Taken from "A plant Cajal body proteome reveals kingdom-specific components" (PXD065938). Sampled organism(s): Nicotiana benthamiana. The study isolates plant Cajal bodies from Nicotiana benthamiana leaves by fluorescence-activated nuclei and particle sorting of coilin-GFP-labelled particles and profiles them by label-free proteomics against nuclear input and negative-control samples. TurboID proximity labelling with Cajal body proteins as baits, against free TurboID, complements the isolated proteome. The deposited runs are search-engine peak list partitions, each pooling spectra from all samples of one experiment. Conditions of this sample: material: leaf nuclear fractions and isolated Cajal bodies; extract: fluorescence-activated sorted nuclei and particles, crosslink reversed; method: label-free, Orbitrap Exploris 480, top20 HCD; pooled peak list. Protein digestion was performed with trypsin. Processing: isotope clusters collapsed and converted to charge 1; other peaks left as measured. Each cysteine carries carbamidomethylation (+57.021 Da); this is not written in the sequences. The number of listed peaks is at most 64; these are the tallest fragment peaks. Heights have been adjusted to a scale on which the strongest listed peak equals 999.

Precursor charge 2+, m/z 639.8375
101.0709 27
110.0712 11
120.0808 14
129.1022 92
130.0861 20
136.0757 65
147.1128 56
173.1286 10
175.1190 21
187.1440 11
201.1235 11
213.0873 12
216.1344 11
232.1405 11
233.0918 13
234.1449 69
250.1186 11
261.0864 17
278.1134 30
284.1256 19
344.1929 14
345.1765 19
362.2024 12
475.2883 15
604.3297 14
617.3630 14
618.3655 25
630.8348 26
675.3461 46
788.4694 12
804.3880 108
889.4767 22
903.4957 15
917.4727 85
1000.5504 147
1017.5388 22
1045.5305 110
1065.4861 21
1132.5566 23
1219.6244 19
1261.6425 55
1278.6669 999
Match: [+26.0157]-RLTYDEIQSK (moderate)
Matched peaks:
* 147.1128 = y1 +K
* 234.1449 = y2 +S
* 362.2024 = y3 +Q
* 475.2883 = y4 +I
* 604.3297 = y5 +E
* 675.3461 = b5
* 804.3880 = b6 +E
* 917.4727 = b7 +I
* 1045.5305 = b8 +Q
* 1132.5566 = b9 +S
* 129.1022 = y1-H2O
* 130.0861 = y1-NH3
* 216.1344 = y2-H2O
* 344.1929 = y3-H2O
* 345.1765 = y3-NH3
* 889.4767 = a7
* 1017.5388 = a8
* 630.8348 = precursor-H2O++
* 1278.6669 = precursor
* 101.0709 = imm(Q)
* 136.0757 = imm(Y)